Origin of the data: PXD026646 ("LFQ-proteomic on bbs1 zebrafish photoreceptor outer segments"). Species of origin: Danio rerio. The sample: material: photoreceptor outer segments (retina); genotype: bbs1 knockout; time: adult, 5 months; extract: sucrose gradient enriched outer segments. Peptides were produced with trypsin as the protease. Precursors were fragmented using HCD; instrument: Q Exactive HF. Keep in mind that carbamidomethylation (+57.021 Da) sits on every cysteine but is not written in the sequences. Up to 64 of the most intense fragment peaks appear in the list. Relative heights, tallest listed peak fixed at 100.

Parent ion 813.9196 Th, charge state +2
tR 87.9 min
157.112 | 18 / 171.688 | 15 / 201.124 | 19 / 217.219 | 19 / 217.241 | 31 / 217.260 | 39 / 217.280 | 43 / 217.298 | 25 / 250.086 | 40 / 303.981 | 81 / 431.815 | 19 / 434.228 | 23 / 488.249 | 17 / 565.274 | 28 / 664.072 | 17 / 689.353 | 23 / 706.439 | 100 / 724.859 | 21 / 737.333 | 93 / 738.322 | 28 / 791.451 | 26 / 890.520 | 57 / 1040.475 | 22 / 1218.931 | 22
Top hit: EAHNIIIVPGYGLCA 0.85
Modified residues: only the fixed ones
Matched intensity: 29%
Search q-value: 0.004
Protein match: NAD(P) transhydrogenase, mitochondrial isoform X1 (nnt, A0AC58I8H8)
Peptide ends: one end was not made by the enzyme
Residues whose order the peaks leave open: E1-I5, P9-L13, C14-A15
Fragment annotation: 737.33: y7; 890.52: b8; 250.09: y2; 565.27: b5; 791.45: b7